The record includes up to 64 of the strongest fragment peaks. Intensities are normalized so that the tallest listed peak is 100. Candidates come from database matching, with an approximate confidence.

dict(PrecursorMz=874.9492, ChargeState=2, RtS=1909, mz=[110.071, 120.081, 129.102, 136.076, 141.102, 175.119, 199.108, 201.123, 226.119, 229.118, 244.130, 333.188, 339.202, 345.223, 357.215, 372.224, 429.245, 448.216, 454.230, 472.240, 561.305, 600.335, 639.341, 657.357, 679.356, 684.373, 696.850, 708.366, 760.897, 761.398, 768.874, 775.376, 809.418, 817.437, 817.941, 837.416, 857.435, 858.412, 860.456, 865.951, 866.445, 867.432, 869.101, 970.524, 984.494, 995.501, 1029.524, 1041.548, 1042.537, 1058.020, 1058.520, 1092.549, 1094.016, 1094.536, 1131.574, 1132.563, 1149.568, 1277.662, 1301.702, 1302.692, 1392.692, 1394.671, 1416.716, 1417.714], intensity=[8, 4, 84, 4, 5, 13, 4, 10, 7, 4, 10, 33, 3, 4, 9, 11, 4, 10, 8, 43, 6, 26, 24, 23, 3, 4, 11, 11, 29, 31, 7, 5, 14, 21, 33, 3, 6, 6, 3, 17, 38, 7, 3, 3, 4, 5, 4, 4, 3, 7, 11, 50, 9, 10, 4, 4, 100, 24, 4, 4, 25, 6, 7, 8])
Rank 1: DLKDKGPWTFIDASR
Certainty: 99%
Could also be: none
Modified residues: none
Formula: C79H121N21O24
Theoretical neutral mass: 1747.8893 Da
Precursor mass error: -3.1 ppm
Cleavages seen: 13 of 14
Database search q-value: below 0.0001
Source protein: DUF302 domain-containing protein (Amuc_1196, B2URD6)
Location: 143-157
Protein's organism: Akkermansia muciniphila
Neutral mass: 1747.884 Da
Order not shown by the fragments: A13-S14
Identified fragments: 1149.57 [y10] | 1092.55 [y9] | 472.24 [b4] | 866.45 [precursor-NH3^2+] | 333.19 [y3] | 817.94 [y14^2+ isotope] | 761.40 [y13^2+ isotope] | 760.90 [y13^2+] | 600.34 [b5] | 1392.69 [y12] | 1277.66 [y11] | 639.34 [y11^2+] | 657.36 [b6] | 817.44 [y14^2+] | 865.95 [precursor-H2O^2+] | 809.42 [y7] | 175.12 [y1] | 708.37 [y6] | 372.22 [int(KDK)] | 696.85 [y12^2+] | 201.12 [a2] | 448.22 [y4] | 244.13 [int(KD)] | 357.22 [b3] | 454.23 [b4-H2O] | 1417.71 [b12 isotope] | 1416.72 [b12] | 561.31 [y5] | 995.50 [y8] | 120.08 [immonium F] | 1301.70 [b11] | 429.25 [int(KDKG)] | 229.12 [b2] | 1041.55 [b9] | 339.20 [b3-H2O]

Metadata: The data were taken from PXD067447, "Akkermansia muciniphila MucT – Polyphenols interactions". Sample species: Akkermansia muciniphila ATCC BAA-835. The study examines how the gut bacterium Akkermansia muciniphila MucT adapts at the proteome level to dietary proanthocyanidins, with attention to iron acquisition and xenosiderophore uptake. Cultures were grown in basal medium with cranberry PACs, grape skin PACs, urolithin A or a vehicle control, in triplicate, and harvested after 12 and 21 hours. Sample details: strain: MucT (ATCC BAA-835); material: cells; medium: basal medium; treatment: vehicle control; time: 21 h. The peptides come from proteins digested with trypsin. The instrument in this experiment was Orbitrap Exploris 480; ions were fragmented by HCD.